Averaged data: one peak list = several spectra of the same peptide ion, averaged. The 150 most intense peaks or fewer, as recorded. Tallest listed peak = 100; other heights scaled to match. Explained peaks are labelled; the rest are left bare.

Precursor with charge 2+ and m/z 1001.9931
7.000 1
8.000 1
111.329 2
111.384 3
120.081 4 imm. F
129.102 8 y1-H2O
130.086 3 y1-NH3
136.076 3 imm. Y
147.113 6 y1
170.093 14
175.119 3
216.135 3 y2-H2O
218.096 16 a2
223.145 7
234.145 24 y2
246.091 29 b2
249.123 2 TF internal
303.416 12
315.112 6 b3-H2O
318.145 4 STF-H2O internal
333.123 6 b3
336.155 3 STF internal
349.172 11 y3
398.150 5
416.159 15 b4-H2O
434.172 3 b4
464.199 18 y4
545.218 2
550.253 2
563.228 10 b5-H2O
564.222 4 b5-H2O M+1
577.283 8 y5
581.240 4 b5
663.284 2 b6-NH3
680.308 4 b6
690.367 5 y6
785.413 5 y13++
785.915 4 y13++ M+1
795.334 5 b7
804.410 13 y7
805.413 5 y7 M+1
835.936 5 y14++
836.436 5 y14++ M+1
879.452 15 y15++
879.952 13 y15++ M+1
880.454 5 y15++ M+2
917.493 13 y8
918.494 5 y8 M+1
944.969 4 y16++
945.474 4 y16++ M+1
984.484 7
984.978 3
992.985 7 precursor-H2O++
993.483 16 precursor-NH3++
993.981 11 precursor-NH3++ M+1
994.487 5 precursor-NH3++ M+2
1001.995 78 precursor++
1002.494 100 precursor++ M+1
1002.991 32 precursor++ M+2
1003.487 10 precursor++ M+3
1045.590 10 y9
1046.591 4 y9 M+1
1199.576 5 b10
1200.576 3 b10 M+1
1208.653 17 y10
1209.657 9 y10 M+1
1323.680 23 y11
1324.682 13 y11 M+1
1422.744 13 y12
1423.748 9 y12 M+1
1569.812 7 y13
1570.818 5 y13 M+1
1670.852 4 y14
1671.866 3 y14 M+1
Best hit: NMSTFVDYKINLIDDSK (prob. 99%)
Monoisotopic mass: 2001.9717 Da
Backbone bonds with an ion: 16 of 16

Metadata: Sample organism: Escherichia coli. Fragmentation by HCD.